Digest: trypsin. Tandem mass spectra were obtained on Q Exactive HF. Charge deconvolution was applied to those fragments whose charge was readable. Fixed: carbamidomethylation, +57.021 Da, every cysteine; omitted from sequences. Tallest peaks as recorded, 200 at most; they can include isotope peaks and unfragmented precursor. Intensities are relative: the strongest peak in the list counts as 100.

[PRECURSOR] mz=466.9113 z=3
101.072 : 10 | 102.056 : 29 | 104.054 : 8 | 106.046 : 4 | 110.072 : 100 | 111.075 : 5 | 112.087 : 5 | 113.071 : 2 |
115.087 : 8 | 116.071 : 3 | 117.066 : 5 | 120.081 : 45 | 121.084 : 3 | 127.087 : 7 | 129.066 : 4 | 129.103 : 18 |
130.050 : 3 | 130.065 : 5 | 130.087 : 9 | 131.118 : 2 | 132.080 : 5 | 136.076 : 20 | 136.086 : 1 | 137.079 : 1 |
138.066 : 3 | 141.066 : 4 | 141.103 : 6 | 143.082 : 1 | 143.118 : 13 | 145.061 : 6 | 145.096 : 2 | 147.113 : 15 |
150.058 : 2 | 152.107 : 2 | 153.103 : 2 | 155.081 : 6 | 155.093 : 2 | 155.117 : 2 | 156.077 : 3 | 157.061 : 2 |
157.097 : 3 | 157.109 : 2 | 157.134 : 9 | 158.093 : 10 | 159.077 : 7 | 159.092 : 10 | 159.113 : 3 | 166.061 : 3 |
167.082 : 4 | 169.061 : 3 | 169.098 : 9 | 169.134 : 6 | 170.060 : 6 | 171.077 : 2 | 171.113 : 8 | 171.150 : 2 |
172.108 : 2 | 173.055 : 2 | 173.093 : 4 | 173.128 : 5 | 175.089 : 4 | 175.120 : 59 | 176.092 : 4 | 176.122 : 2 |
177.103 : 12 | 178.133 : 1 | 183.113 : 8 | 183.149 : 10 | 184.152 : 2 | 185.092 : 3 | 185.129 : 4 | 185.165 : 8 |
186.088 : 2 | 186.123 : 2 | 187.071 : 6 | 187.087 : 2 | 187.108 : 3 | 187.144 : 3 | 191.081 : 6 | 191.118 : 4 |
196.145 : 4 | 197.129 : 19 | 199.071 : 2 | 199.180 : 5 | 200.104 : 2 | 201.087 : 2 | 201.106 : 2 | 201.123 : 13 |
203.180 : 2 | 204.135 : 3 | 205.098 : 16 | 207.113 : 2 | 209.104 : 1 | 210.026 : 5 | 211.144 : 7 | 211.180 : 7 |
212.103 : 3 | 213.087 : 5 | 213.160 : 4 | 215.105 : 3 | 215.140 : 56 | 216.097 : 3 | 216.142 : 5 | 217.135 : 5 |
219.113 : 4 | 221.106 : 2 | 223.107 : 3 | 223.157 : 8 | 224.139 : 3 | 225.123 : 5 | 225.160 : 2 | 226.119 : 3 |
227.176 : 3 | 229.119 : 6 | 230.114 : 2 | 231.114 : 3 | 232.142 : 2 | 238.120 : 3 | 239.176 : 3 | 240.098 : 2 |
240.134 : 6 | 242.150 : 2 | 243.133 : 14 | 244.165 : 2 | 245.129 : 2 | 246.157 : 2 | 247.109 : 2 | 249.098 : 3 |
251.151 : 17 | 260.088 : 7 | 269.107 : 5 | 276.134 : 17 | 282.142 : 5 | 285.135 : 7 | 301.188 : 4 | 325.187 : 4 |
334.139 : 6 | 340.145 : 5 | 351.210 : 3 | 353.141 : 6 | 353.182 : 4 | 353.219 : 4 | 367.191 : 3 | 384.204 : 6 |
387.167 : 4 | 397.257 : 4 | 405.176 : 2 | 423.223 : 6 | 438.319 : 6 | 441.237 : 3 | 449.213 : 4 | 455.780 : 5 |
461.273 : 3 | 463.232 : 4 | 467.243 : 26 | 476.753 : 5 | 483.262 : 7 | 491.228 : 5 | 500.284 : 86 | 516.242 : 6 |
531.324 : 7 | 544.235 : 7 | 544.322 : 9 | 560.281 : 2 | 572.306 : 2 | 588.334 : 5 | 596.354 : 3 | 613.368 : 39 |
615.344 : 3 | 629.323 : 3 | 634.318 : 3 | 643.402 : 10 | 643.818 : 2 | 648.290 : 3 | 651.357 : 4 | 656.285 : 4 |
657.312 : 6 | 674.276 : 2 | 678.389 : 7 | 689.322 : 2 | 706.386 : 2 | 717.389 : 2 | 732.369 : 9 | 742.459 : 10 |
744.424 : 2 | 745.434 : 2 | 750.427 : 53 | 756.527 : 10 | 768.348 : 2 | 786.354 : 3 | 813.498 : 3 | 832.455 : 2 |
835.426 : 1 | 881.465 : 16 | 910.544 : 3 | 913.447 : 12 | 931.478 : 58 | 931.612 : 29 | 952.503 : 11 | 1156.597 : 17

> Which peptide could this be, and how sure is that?
LEGFAMHLPLDR - very strong

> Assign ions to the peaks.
{"102.056": "immonium E", "104.054": "immonium M", "110.072": "immonium H", "111.075": "immonium H iso1", "112.087": "immonium R-NH3", "120.081": "immonium F", "121.084": "immonium F iso1", "157.109": "y_1-H2O", "158.093": "y_1-NH3", "159.077": "int EG-CO", "169.061": "int EG-H2O", "175.120": "y_1", "176.122": "y_1 iso1", "177.103": "int GF-CO", "183.149": "int LP-CO", "184.152": "int LP-CO iso1", "187.071": "int EG", "191.118": "int FA-CO", "201.123": "int LD-CO", "205.098": "int GF", "211.144": "int LP", "215.140": "a_2", "216.142": "a_2 iso1", "219.113": "int FA", "223.157": "int HL-CO", "225.123": "b_2-H2O", "229.119": "int LD", "243.133": "b_2", "251.151": "int HL", "269.107": "int MH", "276.134": "int GFA", "282.142": "b_3-H2O", "334.139": "int EGF", "340.145": "int AMH", "405.176": "int EGFA", "441.237": "y_7²⁺", "476.753": "y_8²⁺", "483.262": "y_4-NH3", "500.284": "y_4", "613.368": "y_5", "634.318": "y_11-H2O²⁺", "750.427": "y_6", "768.348": "b_7-H2O", "786.354": "b_7", "881.465": "y_7", "952.503": "y_8", "1156.597": "y_10"}

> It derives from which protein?
Alanine racemase (SRIMR7_19595, A0ABY3Z3F9), residues 140 to 151.

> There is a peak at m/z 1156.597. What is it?
You are looking at y_10 at m/z 1156.597, which corresponds to the last 10 residues (GFAMHLPLDR), charge 1+.